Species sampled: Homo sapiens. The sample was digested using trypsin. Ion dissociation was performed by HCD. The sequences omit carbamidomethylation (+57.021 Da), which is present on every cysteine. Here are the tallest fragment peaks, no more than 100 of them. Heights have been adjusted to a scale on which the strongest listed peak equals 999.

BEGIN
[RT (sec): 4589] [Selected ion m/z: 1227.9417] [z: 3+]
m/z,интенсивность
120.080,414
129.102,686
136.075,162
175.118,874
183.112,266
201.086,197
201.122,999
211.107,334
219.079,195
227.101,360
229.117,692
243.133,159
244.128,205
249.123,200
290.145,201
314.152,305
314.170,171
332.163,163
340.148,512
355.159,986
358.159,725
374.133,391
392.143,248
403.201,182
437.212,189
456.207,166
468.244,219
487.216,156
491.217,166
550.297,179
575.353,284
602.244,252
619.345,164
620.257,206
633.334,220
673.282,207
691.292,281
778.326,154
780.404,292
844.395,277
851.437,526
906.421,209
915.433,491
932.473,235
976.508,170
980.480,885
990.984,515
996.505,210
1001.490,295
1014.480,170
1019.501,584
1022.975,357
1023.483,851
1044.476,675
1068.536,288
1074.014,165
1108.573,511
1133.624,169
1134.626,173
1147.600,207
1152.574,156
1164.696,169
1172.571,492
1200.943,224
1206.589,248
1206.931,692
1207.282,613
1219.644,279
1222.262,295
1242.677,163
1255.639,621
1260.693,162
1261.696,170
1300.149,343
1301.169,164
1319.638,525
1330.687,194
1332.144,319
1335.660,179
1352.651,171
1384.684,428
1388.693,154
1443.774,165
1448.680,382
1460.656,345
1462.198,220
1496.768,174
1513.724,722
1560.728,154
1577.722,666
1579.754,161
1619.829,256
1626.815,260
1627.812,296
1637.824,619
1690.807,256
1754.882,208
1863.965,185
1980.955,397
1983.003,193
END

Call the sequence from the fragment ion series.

Precursor (3+) at m/z 1227.9417: neutral mass 3680.803 Da.

y series, C-terminal residue first, counted from water plus a proton (19.018):
y1 175.118: +156.100 = R
y2 290.145: +115.027 = D
y3 437.212: +147.067 = F
y4 550.297: +113.085 = L/I
y6 844.395: +294.098 = perhaps F + M(+15.99), or M + Y (order unknown)
y7 915.433: +71.038 = A
y8 1044.476: +129.043 = E
y9 1172.571: +128.095 = K
y10 1319.638: +147.067 = F
y11 1448.680: +129.042 = E
y12 1577.722: +129.042 = E
y13 1690.807: +113.085 = L/I
Beyond the last y ion, up to the whole peptide (MH+): 1991.00 = a gap of unknown composition

b ions in order from the N-terminus, measured from a proton (1.007):
b2 229.117: +228.110 = perhaps D + L/I, or E + V, or M + P (order unknown)
b3 358.159: +129.042 = E
b5 620.257: +262.098 = perhaps D + F, or M + M (order unknown)
b6 691.292: +71.035 = A
b7 778.326: +87.034 = S
b8 906.421: +128.095 = K
b9 1019.501: +113.080 = L/I
b10 1147.600: +128.099 = K
b11 1260.693: +113.093 = L/I

Given the precursor mass, the b ion at 1260.693 and the y ion at 1690.807 break bonds that are 731.32 apart: a gap of unknown composition

Combined: [228.110]E[262.098]ASKLKL[731.32]LEEFKEA[294.098]LFDR. These steps give only the mass of each gap. Mass does not tell L from I, so L stands for either.

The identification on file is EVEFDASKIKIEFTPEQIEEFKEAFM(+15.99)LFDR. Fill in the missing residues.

The gap of 228.110 is EV, calculated 228.111.
The gap of 262.098 is FD, calculated 262.095.
The gap of 731.32 is EFTPEQ, calculated 731.313.
The gap of 294.098 is FM(+15.99), calculated 294.104.
The peptide's calculated mass is 3680.796 Da.

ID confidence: secure, 99%
Assignments:
- imm(F), 120.080
- y(1), 175.118
- internal-EA, 201.086
- a(2), 201.122
- b(2)-18, 211.107
- internal-PE, 227.101
- b(2), 229.117
- internal-IE, 243.133
- internal-FT, 249.123
- y(2), 290.145
- b(3)-18, 340.148
- internal-PEQ, 355.159
- b(3), 358.159
- internal-EFD-18, 374.133
- internal-EFD, 392.143
- y(3), 437.212
- internal-TPEQ, 456.207
- internal-PEQI, 468.244
- b(4)-18, 487.216
- y(4), 550.297
- b(5)-18, 602.244
- b(5), 620.257
- y(5)-64, 633.334
- b(6)-18, 673.282
- b(6), 691.292
- b(7), 778.326
- y(6)-64, 780.404
- y(6), 844.395
- y(7)-64, 851.437
- b(8), 906.421
- y(7), 915.433
- b(16)^2, 932.473
- y(8)-64, 980.480
- y(16)-64^2, 990.984
- b(17)^2, 996.505
- b(9)-18, 1001.490
- y(16)-17^2, 1014.480
- b(9), 1019.501
- y(16)^2, 1022.975
- y(16)^2 13C, 1023.483
- y(8), 1044.476
- b(19)-18^2, 1108.573
- b(10), 1147.600
- y(9), 1172.571
- p-17^3, 1222.262
- b(11)-18, 1242.677
- y(10)-64, 1255.639
- b(11), 1260.693
- b(11) 13C, 1261.696
- y(21)-64^2, 1300.149
- y(10), 1319.638
- y(21)^2, 1332.144
- y(11)-64, 1384.684
- y(22)^2, 1388.693
- y(11), 1448.680
- y(12)-64, 1513.724
- y(12), 1577.722
- b(14)-18, 1619.829
- y(13)-64, 1626.815
- y(13)-64 13C, 1627.812
- b(14), 1637.824
- y(13), 1690.807
- y(16)-64, 1980.955